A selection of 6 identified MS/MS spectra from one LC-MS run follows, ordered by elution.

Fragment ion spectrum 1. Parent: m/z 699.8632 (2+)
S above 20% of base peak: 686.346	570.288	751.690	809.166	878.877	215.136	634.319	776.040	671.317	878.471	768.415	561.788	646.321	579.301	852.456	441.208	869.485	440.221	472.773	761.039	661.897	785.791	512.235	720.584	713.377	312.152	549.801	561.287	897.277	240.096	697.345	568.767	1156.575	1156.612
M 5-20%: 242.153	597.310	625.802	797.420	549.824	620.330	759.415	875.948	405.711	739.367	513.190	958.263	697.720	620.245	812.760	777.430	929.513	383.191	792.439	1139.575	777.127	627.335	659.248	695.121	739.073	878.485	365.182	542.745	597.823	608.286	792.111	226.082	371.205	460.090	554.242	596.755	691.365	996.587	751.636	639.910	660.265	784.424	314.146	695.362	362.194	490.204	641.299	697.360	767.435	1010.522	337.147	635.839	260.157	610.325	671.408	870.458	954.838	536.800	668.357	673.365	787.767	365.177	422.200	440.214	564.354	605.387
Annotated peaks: 260.157 y2 | 713.377 y6 | 869.485 y7 | 1156.612 y10 | 686.346 b6 | 1010.522 b9 | 1139.575 b10 | 570.288 b10²⁺ | 634.319 b11²⁺ | 695.362 y6-H2O | 852.456 y7-NH3 | 312.152 b3-H2O | 383.191 b4-H2O | 512.235 b5-H2O | 878.471 b8-H2O | 561.287 b10-H2O²⁺ | 625.802 b11-NH3²⁺ | 215.136 a2 | 691.365 parent-NH3²⁺ | 561.788 b10-H2O²⁺ M+1
Ranked matches:
#1 ELSAERPLNEQI (99%)
Observed mass: 1397.712 Da
Stretches of unproven order: E1-L2, S3-E5, P7-N9

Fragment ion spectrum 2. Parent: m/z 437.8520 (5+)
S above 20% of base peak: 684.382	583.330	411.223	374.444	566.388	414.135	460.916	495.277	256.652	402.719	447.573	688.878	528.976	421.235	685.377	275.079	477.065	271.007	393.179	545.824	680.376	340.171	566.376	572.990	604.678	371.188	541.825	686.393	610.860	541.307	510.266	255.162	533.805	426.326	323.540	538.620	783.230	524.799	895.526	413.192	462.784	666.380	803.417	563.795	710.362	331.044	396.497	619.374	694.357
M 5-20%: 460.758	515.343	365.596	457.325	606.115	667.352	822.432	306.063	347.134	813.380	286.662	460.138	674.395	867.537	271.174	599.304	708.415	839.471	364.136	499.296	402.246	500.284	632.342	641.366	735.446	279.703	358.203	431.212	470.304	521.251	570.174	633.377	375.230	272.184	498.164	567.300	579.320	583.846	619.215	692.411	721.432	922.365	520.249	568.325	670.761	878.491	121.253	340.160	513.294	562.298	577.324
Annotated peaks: 375.230 y3 | 256.652 y4²⁺ | 583.330 y5 | 684.382 y6 | 411.223 y7²⁺ | 460.758 y8²⁺ | 686.393 y18³⁺ | 541.307 b9²⁺ | 633.377 b11²⁺ | 271.174 y2-NH3 | 358.203 y3-NH3 | 495.277 y4-NH3 | 666.380 y6-H2O | 667.352 y6-NH3 | 803.417 y7-H2O | 340.160 b3-NH3 | 680.376 b6-NH3 | 674.395 b12-NH3²⁺
Ranked matches:
#1 KNNLNLLRDLAVHTAHSLR (90%)
Observed mass: 2184.224 Da
Stretches of unproven order: N2-D9, L10-A11, S17-R19

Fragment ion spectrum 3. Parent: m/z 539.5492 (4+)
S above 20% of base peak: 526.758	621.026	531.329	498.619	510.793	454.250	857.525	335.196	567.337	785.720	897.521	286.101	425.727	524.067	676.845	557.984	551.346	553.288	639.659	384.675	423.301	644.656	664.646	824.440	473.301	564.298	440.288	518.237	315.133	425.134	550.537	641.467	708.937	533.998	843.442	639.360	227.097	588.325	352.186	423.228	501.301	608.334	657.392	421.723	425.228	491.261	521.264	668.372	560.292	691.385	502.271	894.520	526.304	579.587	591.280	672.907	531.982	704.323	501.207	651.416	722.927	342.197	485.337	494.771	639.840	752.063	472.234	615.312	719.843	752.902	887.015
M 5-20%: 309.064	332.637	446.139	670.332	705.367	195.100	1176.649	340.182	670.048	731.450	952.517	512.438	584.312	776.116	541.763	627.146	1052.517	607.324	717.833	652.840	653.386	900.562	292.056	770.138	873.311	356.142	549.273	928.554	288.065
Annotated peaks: 531.329 y4 | 668.372 y5 | 1052.517 y9 | 526.758 y9²⁺ | 639.840 y11²⁺ | 752.902 y13²⁺ | 502.271 y13³⁺ | 423.301 b4 | 651.416 b6 | 518.237 y9-NH3²⁺
Ranked matches:
#1 IVPIVEPEILPDGDHDLKR (90%)
Observed mass: 2154.168 Da
Stretches of unproven order: I1-I4, V5-E6, P7-E8, P11-D14, D16-R19

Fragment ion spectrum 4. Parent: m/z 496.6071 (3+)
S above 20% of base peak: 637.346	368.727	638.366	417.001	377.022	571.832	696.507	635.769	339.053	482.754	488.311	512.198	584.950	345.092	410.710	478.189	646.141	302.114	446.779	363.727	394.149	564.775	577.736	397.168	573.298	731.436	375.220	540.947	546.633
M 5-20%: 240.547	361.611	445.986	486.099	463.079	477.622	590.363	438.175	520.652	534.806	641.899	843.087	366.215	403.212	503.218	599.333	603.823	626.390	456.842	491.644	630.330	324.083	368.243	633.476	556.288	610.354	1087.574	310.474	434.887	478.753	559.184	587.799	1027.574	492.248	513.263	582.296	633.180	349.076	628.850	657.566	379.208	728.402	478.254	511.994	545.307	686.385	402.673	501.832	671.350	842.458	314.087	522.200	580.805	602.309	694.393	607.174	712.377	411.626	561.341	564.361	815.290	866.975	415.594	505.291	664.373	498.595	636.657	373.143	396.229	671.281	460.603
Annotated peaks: 375.220 y3 | 488.311 y4 | 731.436 y6 | 366.215 y6²⁺ | 637.346 y10²⁺ | 842.458 y7-NH3 | 492.248 b8-NH3²⁺
Ranked matches:
#1 TLWDIQKDLKDL (90%)
Observed mass: 1486.799 Da
Stretches of unproven order: T1-L2, W3-Q6, K7-D8, K10-L12

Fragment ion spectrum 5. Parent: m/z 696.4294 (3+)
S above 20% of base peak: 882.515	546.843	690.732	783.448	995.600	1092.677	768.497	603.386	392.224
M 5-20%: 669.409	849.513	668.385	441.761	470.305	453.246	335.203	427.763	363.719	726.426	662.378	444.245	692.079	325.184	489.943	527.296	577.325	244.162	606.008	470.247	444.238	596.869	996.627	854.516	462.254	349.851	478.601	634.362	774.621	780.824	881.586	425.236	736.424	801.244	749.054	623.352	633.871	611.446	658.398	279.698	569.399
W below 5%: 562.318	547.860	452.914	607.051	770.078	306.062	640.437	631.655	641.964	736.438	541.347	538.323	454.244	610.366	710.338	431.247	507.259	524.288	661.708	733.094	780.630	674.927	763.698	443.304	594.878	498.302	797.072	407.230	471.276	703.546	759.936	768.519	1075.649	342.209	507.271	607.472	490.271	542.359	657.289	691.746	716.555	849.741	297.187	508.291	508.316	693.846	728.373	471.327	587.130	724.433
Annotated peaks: 244.162 y2 | 569.399 y5 | 640.437 y6 | 768.497 y7 | 881.586 y8 | 1092.677 y10 | 546.843 y10²⁺ | 603.386 y11²⁺ | 470.305 b4 | 541.347 b5 | 669.409 b6 | 335.203 b6²⁺ | 726.426 b7 | 363.719 b7²⁺ | 783.448 b8 | 392.224 b8²⁺ | 882.515 b9 | 441.761 b9²⁺ | 995.600 b10 | 498.302 b10²⁺ | 724.433 b14²⁺ | 759.936 b15²⁺ | 1075.649 y10-NH3 | 594.878 y11-NH3²⁺ | 538.323 b11-NH3²⁺ | 854.516 a9 | 325.184 internal LPN | 453.246 internal PNIQ | 623.352 internal PNIQAV
Ranked matches:
#1 RVTIAQGGVLPNIQAVLLPK (99%)
Observed mass: 2086.266 Da
Stretches of unproven order: R1-I4, P11-N12, V16-L18, P19-K20

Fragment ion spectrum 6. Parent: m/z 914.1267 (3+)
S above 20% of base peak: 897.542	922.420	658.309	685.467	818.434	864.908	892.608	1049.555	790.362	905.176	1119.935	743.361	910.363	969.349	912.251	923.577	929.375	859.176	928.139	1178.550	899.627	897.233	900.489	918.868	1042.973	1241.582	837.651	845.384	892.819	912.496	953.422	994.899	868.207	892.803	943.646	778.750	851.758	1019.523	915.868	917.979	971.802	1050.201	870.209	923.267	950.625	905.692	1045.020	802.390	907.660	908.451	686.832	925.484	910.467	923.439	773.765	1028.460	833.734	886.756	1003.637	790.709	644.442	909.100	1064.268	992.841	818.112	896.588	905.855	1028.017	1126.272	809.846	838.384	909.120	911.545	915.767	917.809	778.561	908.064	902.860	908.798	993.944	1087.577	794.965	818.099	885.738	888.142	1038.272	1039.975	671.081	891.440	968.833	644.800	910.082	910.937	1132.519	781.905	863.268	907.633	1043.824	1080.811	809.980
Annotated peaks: 685.467 y6 | 897.542 y8 | 781.905 y14²⁺ | 818.099 y22³⁺ | 1178.550 b10 | 658.309 b11²⁺ | 743.361 b13²⁺ | 864.908 b15²⁺ | 922.420 b16²⁺ | 1028.460 b18²⁺ | 908.451 parent-NH3³⁺ | 818.434 y22³⁺ M+1
Ranked matches:
#1 (ac)-MDSGRDFLTLHGLQDDPDLQALLK (90%)
Observed mass: 2739.358 Da
Stretches of unproven order: M1-D2, S3-L10, G12-L13, Q14-D15, P17-D18, L19-K24

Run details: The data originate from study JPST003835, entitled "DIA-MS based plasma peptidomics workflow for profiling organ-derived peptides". This sample is of Mus musculus origin. Sample conditions: material: cerebellum; extract: endogenous peptide extract. There was no protease digestion in this experiment. MS instrument: timsTOF HT.